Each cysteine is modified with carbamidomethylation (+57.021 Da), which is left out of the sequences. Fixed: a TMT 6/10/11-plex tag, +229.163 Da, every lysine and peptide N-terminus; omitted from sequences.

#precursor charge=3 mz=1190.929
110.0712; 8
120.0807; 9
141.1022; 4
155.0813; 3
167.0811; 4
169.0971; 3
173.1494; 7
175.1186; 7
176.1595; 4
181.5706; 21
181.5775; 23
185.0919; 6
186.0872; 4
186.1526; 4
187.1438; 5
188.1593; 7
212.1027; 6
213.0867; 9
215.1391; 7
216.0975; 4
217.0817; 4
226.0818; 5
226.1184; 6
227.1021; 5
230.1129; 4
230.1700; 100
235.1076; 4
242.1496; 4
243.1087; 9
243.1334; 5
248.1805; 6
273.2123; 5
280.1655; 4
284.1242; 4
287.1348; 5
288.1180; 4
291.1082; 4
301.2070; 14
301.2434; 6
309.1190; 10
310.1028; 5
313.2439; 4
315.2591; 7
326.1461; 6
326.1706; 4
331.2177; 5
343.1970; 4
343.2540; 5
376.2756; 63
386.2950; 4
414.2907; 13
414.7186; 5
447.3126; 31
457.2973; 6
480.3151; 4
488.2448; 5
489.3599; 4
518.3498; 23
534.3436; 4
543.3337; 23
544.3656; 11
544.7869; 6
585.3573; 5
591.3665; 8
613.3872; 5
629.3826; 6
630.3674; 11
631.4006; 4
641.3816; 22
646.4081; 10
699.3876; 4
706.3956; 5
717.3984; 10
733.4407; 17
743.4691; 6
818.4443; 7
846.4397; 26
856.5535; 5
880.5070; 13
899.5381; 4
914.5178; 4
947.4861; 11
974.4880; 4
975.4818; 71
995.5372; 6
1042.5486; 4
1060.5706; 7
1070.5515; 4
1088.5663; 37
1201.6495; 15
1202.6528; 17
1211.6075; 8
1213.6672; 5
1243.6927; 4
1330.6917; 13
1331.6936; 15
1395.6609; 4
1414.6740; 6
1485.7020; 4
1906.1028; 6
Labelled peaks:
376.2756	y1
447.3126	y2
518.3498	y3
646.4081	y4
733.4407	y5
880.5070	y6
995.5372	y7
1211.6075	y9
301.2070	b1
414.2907	b2
543.3337	b3
630.3674	b4
717.3984	b5
846.4397	b6
975.4818	b7
1088.5663	b8
1201.6495	b9
1330.6917	b10
629.3826	y4-NH3
1395.6609	y11-H2O
699.3876	b5-H2O
1070.5515	b8-H2O
273.2123	a1
386.2950	a2
818.4443	a6
947.4861	a7
1060.5706	a8
186.0872	internal-AN
187.1438	internal-TL-CO
212.1027	internal-QT-H2O
215.1391	internal-TL
216.0975	internal-SQ
217.0817	internal-ES
230.1129	internal-QT
235.1076	internal-FS
242.1496	internal-LQ
243.1087	internal-NQ
243.1334	internal-LE
287.1348	internal-TAN
343.1970	internal-QTL
120.0807	imm(F)
230.1700	tag ion
1202.6528	b9 13C
1331.6936	b10 13C
Top candidate: ALESSEELLETANQTLQASDSEDFSQAAK
Certainty: 99%
Mods: only the fixed ones; Organism: Mus musculus

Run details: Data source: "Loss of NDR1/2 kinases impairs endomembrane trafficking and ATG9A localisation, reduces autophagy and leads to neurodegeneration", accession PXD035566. The sample analysed here came from Mus musculus. Cleaved with trypsin. The peptide ions were fragmented by HCD; the mass spectrometer was Orbitrap Eclipse.